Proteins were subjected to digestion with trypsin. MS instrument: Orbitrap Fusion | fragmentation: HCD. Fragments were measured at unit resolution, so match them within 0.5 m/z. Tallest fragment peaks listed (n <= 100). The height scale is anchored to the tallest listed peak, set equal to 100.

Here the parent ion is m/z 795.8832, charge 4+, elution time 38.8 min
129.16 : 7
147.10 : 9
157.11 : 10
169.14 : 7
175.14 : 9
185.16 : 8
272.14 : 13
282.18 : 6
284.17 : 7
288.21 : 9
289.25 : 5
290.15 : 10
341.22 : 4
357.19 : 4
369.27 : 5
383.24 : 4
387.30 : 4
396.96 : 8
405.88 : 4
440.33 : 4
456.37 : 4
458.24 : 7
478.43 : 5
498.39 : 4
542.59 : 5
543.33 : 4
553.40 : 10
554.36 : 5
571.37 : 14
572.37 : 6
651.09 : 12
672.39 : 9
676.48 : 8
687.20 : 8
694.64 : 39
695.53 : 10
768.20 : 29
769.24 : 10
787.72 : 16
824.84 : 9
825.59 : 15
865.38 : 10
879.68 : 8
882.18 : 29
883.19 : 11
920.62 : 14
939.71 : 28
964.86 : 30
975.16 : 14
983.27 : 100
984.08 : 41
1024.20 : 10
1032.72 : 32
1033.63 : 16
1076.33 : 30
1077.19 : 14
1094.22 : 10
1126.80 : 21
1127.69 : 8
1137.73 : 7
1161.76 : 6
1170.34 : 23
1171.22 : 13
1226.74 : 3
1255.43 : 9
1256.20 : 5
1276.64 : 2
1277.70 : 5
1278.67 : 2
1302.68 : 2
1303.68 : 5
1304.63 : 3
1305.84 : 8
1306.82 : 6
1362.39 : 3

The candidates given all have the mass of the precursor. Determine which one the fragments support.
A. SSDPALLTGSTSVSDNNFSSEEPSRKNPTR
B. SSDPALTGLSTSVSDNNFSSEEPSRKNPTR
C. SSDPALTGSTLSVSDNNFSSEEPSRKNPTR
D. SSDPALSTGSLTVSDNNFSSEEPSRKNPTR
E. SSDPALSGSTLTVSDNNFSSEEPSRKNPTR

SSDPALTGLSTSVSDNNFSSEEPSRKNPTR, candidate B. b and y ions matched in the spectrum: 22 for A, 25 for B, 23 for C, 19 for D and 19 for E.

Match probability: 99%
Peak annotations:
y8++ 478.43
y11++ 651.09
y12++ 694.64
y13++ 768.20
y14++ 824.84
y15++ 882.18
y16++ 939.71
y17++ 983.27
y18++ 1032.72
y19++ 1076.33
y20++ 1126.80
y21++ 1170.34
y22++ 1226.74
y23++ 1255.43
y24++ 1305.84
y25++ 1362.39
y27+++ 964.86
b3 290.15
b4 387.30
b5 458.24
b6 571.37
b7 672.39
b14 1303.68
b3-H2O 272.14
b4-H2O 369.27
b6-H2O 553.40
a2 147.10
y1-H2O or b2-H2O 157.11
y1 or b2 175.14
b6 13C 572.37
b14 13C 1304.63